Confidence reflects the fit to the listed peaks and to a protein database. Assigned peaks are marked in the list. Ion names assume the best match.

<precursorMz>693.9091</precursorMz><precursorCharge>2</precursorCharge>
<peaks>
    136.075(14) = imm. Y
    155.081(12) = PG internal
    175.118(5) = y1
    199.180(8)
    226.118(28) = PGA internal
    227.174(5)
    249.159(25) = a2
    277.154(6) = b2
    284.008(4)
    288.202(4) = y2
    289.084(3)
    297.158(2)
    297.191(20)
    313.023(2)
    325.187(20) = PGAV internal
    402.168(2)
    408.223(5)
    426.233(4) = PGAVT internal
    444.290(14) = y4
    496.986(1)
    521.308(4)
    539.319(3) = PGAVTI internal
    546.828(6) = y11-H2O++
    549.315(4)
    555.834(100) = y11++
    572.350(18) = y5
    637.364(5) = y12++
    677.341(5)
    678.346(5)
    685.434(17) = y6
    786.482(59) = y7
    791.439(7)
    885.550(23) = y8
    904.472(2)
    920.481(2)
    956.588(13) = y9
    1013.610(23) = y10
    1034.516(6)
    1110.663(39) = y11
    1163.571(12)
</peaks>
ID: LYPGAVTIQGVLR
Probability: 99%
Also possible: nothing close
Modified residues: none; Formula: C64H107N17O17; Calculated mass: 1385.8031 Da; Intensity explained: 82%; Bond coverage: 11 of 12; Source protein: Ras-specific guanine nucleotide-releasing factor RalGPS2 (RALGPS2, Q86X27); Position in protein: 453-465; Taxon: Homo sapiens; Order taken from the database: G10-V11

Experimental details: The sample comes from Homo sapiens. Acquired with HCD fragmentation.